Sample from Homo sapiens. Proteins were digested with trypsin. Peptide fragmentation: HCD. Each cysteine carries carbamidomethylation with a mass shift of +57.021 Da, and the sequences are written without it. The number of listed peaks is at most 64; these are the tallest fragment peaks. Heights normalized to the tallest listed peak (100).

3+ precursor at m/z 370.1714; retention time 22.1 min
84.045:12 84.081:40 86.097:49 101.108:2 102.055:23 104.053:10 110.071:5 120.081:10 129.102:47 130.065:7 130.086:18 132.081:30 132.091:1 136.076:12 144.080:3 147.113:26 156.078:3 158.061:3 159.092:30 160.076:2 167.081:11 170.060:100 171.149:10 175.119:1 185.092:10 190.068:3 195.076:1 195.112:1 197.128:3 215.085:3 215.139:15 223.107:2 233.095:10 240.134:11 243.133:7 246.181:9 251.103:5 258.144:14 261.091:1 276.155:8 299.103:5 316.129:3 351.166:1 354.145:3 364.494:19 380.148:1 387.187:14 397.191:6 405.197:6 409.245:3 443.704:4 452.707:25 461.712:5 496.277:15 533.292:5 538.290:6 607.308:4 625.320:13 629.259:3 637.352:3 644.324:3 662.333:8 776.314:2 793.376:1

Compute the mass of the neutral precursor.
1107.492 Da, the result of (m/z minus 1.00728) times 3.

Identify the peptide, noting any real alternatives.
WEMEKEEK
Assignment confidence: 99%
Alternatives: none

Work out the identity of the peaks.
147.113: y1 | 276.155: y2 | 405.197: y3 | 533.292: y4 | 662.333: y5 | 793.376: y6 | 397.191: y6^2+ | 461.712: y7^2+ | 316.129: b2 | 129.102: y1-H2O | 130.086: y1-NH3 | 258.144: y2-H2O | 387.187: y3-H2O | 644.324: y5-H2O | 452.707: y7-H2O^2+ | 364.494: prec-NH3^3+ | 84.045: imm(E-H2O) | 84.081: imm(K-NH3) | 101.108: imm(K) | 102.055: imm(E) | 104.053: imm(M) | 159.092: imm(W)

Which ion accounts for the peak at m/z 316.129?
m/z 316.129 is due to b2, that is, the first 2 residues (WE), charge 1+.

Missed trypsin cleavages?
1; cleavage was missed after K5.

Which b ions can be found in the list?
b2.

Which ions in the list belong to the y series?
y1, y2, y3, y4, y5, y6 and y7.